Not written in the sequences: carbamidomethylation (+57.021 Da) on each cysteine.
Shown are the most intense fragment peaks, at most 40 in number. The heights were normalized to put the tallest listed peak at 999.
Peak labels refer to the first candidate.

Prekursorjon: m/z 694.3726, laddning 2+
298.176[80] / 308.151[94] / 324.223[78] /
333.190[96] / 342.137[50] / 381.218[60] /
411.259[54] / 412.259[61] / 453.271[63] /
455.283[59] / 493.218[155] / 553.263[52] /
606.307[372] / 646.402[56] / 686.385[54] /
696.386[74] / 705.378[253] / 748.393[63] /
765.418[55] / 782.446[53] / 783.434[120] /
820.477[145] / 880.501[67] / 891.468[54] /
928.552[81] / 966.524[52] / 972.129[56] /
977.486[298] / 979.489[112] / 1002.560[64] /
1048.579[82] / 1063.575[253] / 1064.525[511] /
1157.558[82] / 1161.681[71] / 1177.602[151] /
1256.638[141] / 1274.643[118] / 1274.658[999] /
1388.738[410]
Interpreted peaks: 333.190 y2 | 493.218 y3 | 606.307 y4 | 705.378 y5 | 977.486 y8 | 1064.525 y9 | 1177.602 y10 | 1274.658 y11 | 324.223 b3 | 411.259 b4 | 782.446 b8 | 1256.638 y11-H2O | 765.418 b8-NH3 | 298.176 int PLS
Candidate: LPLSSNAVLCWK (99%)
Theoretical neutral mass: 1386.7330 Da
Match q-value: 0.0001
Species: Homo sapiens
Stretches of unproven order: S5-A7, W11-K12

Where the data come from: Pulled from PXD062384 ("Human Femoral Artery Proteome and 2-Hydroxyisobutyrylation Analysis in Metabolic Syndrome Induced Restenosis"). Material from Homo sapiens was analysed. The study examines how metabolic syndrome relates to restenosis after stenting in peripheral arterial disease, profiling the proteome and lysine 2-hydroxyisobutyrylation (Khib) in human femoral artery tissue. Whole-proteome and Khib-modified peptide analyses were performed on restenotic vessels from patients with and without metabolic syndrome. The peptides come from proteins digested with trypsin. Tandem mass spectra were obtained on timsTOF Pro. The software merged each recognised isotope cluster into one peak at charge 1.